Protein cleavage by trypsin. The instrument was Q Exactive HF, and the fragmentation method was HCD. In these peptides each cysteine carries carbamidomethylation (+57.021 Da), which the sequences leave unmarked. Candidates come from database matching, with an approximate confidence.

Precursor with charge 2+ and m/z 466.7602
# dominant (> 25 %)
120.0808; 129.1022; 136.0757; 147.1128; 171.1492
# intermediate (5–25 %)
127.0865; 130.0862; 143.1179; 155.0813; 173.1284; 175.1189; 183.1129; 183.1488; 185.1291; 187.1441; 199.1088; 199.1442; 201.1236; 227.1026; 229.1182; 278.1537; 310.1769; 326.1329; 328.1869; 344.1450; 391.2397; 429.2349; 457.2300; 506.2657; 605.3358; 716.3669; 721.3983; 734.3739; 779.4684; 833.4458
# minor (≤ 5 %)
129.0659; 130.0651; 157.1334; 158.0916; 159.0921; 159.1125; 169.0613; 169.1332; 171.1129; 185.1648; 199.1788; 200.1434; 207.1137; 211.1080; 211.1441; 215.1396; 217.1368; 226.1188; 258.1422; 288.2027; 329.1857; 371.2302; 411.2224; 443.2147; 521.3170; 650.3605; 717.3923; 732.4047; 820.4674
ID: VVEVDIMK
Confidence: 99%
Competing matches: -
Formula: C41H73N9O13S | Share of listed intensity explained: 48% | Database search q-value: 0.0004 | Residues the ladder does not order: none
Identified fragments: y_1-H2O (129.1022); y_1-NH3 (130.0862); y_1 (147.1128); a_2 (171.1492); b_2 (199.1442); y_2 (278.1537); b_3-H2O (310.1769); int. EVD-H2O (326.1329); b_3 (328.1869); int. EVD (344.1450); y_3 (391.2397); int. VEVD (443.2147); int. EVDI (457.2300); y_4 (506.2657); y_5 (605.3358); y_6-H2O (716.3669); y_6 (734.3739); y_7 (833.4458)
Probably co-isolated: EGYPEVAEAFKR, 3+, precursor 465.90. Ions: y_1 (175.1189); y_4 (521.3170); y_5 (650.3605); y_6 (721.3983); y_7 (820.4674)